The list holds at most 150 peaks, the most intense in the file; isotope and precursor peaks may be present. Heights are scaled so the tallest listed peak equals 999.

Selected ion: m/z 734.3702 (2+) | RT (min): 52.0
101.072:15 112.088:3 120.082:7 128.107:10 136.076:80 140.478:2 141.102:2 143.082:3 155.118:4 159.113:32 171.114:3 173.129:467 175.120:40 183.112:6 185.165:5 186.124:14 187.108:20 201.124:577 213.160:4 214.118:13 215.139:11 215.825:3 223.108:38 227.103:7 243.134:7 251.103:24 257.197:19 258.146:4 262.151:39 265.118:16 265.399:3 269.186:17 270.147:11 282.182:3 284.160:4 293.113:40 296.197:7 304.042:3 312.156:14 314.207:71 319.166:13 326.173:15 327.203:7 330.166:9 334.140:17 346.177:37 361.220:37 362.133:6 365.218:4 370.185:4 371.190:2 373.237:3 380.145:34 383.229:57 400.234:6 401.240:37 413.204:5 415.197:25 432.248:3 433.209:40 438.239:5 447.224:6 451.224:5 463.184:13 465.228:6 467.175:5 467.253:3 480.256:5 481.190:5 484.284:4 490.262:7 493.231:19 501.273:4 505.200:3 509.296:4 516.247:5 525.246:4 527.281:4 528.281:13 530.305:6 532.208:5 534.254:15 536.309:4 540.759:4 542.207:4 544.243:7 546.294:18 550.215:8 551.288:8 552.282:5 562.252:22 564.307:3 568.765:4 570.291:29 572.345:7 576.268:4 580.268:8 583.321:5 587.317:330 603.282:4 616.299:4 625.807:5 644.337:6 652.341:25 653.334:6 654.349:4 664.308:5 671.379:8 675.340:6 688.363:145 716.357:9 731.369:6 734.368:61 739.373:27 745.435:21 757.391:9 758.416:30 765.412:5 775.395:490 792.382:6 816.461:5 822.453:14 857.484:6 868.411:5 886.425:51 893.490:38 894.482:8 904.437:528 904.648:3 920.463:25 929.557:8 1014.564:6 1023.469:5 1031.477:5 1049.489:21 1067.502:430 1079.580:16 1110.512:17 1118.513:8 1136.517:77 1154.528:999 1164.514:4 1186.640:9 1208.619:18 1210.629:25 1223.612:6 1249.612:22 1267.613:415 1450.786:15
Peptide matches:
* TVISYESTPEVSR (prob. 99%)
Mods: none
Elemental formula: C63H102N16O24
Precursor mass error: +0.4 ppm
Matched intensity: 85%
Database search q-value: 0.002
From protein: Pleckstrin homology domain-containing family A member 5 (PLEKHA5, Q9HAU0)
Residues: 1067-1079
Species: Homo sapiens
Precursor neutral mass: 1466.726 Da
Order not fixed by the main ion series: T1-V2
Fragment annotation: imm. R-NH3 at 112.088; imm. Y at 136.076; int VS-CO at 159.113; a2 at 173.129; y1 at 175.120; b2-H2O at 183.112; int VI-CO at 185.165; int VS at 187.108; b2 at 201.124; int VI at 213.160; int SY-CO at 223.108; int PE at 227.103; int SY at 251.103; y2 at 262.151; int YE-CO at 265.118; int YE at 293.113; b3-H2O at 296.197; b3 at 314.207; int PEV at 326.173; y3 at 361.220; int SYE-H2O at 362.133; int SYE at 380.145; b4-H2O at 383.229; b4 at 401.240; int PEVS at 413.204; int SYES at 467.175; int YEST at 481.190; y4 at 490.262; int ISYE at 493.231; y9-H2O 2+ at 525.246; y9 2+ at 534.254; a5 at 536.309; b5-H2O at 546.294; b5 at 564.307; y10-H2O 2+ at 568.765; y5-NH3 at 570.291; y5 at 587.317; b6-H2O at 675.340; y6 at 688.363; parent 2+ at 734.368; y7-H2O at 757.391; y7 at 775.395; y8-H2O at 886.425; y8 at 904.437; y9-H2O at 1049.489; y9 at 1067.502; y10-H2O at 1136.517; y10 at 1154.528; y11-H2O at 1249.612; y11 at 1267.613

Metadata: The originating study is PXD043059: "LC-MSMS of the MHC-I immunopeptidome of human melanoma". The sample was taken from Homo sapiens. Experimental condition: extract: MHC class I immunoprecipitated peptides. No protease step here; the peptides were measured undigested. Instrument = orbitrap.